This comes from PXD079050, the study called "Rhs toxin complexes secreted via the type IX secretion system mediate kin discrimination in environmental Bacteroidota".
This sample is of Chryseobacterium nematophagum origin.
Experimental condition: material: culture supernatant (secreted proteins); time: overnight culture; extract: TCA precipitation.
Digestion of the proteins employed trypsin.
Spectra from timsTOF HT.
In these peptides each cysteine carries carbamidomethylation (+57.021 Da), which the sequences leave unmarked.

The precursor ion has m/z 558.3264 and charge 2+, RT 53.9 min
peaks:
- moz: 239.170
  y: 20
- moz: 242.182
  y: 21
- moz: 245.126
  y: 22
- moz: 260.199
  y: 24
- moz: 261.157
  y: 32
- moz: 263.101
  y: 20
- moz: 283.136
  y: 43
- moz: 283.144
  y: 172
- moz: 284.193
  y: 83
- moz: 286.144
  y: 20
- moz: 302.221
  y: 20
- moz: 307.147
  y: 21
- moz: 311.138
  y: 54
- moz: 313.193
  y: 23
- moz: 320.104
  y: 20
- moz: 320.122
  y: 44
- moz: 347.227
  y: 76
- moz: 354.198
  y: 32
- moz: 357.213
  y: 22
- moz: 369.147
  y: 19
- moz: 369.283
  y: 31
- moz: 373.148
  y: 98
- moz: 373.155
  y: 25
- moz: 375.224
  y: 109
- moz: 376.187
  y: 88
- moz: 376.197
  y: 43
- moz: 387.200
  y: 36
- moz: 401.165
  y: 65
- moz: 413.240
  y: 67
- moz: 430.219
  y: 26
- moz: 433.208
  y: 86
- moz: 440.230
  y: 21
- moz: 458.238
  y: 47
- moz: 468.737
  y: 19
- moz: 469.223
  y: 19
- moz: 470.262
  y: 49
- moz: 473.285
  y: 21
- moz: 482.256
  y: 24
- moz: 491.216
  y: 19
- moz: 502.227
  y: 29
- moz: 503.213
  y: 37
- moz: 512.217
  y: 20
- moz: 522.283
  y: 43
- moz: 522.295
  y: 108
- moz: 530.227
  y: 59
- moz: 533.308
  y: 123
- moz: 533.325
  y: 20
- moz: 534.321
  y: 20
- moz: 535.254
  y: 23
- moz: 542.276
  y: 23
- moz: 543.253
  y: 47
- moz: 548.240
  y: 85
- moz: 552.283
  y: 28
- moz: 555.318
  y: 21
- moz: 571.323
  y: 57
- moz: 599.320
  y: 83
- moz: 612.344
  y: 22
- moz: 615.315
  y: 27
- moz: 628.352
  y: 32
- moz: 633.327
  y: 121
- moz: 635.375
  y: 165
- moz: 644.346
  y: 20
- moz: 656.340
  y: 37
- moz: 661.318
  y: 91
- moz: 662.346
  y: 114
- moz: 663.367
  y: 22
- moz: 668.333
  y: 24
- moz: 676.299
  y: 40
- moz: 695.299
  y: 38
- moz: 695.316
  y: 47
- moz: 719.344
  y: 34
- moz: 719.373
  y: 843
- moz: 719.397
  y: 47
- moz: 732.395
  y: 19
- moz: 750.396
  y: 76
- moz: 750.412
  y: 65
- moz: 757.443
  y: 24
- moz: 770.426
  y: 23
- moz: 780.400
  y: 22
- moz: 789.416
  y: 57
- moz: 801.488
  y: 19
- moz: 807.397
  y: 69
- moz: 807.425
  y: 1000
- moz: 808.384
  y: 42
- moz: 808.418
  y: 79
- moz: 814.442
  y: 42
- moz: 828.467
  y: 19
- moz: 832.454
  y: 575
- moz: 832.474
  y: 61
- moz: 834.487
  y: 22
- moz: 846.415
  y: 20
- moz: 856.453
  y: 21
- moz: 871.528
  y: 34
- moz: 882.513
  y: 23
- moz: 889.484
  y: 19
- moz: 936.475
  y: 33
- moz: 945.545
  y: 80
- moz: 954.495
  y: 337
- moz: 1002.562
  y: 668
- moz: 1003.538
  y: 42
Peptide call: IGILGEWLSK
Confidence: confident, 99%
Mods: none; Chemical formula: C53H86N12O14; Calculated mass: 1114.6386 Da; Precursor error: -0.4 ppm; Matched intensity: 37%; Bonds covered: 8 of 9; Measured neutral mass: 1114.638 Da
Peak assignments: y3+ = 347.227, y4+ = 533.308, y5+ = 662.346, y6+ = 719.373, y7+ = 832.454, y8+ = 945.545, y9+ = 1002.562, b3+ = 284.193, b8+ = 882.513, y5-H2O+ = 644.346, y7-H2O+ = 814.442, internal GEW = 373.148, internal WLS = 387.200, internal ILGE = 413.240
Apparently also in the isolation window: YFGDLFDLK (2+), giving b2+ = 311.138, y3+ = 375.224, y4+ = 522.295, y5+ = 635.375, y7+ = 807.425, y8+ = 954.495